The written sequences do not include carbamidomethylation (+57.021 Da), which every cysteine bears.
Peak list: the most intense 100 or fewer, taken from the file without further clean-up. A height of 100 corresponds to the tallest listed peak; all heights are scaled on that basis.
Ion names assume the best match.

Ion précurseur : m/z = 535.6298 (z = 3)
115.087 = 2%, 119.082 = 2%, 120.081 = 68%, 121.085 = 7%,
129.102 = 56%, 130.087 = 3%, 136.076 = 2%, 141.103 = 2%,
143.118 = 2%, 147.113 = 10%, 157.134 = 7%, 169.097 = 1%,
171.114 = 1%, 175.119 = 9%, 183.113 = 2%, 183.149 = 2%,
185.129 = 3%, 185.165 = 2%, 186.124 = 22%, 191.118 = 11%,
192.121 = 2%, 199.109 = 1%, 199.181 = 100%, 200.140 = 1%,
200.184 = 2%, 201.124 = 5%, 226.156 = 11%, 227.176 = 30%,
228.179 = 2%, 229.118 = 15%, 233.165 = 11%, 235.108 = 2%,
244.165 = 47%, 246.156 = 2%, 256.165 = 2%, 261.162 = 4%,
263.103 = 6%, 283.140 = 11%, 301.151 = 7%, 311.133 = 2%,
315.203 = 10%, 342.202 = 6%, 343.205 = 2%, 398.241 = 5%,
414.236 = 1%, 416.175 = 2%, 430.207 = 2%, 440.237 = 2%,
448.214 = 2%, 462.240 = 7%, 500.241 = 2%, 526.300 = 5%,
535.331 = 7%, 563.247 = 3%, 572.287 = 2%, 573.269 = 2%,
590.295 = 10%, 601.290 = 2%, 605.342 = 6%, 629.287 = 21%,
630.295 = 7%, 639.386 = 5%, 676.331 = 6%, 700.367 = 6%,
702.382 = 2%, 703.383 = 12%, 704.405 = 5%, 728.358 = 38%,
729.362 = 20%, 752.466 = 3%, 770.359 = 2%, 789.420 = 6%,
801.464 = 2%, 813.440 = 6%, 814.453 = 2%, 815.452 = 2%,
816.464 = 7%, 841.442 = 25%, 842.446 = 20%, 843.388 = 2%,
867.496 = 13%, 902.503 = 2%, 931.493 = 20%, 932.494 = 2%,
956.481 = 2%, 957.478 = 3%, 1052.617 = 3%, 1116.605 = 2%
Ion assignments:
147.113	y1 +K
244.165	y2 +P
315.203	y3 +A
462.240	y4 +M[Oxidation]
590.295	y5 +Q
703.383	y6 +L
816.464	y7 +L
931.493	y8 +D
1116.605	y10 +GK
227.176	b2 +IL
789.420	b7
902.503	b8 +L
129.102	y1-H2O
130.087	y1-NH3
226.156	y2-H2O
398.241	y4-CH4SO
526.300	y5-CH4SO
573.269	y5-NH3
639.386	y6-CH4SO
752.466	y7-CH4SO
867.496	y8-CH4SO
1052.617	y10-CH4SO
199.181	a2
141.103	internal-AP-CO
169.097	internal-AP
186.124	internal-GK
201.124	internal-DL-CO
229.118	internal-DL
233.165	internal-LF-CO
235.108	internal-FD-CO
261.162	internal-LF
263.103	internal-FD
301.151	internal-DGK
342.202	internal-DLL
414.236	internal-GKDL
416.175	internal-DGKD
120.081	immonium F
121.085	immonium F M+1
200.184	a2 M+1
228.179	b2 M+1
343.205	internal-DLL M+1
932.494	y8 M+1
Proposed peptide: ILFDGKDLLQM[Oxidation]APK
Confidence: high, 99%
Molecular formula: C73H121N17O21S; Precursor mass error: +2.0 ppm; Matched intensity: 67%; Bond coverage: 10 of 13; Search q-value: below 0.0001

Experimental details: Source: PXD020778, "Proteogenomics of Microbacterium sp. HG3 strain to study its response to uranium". Organism(s): Microbacterium sp. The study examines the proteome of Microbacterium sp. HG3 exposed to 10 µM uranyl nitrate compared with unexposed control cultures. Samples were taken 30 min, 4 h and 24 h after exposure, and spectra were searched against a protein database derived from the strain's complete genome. Recorded for this sample: strain: HG3. Protease for the digest: trypsin. Instrument: Q Exactive HF.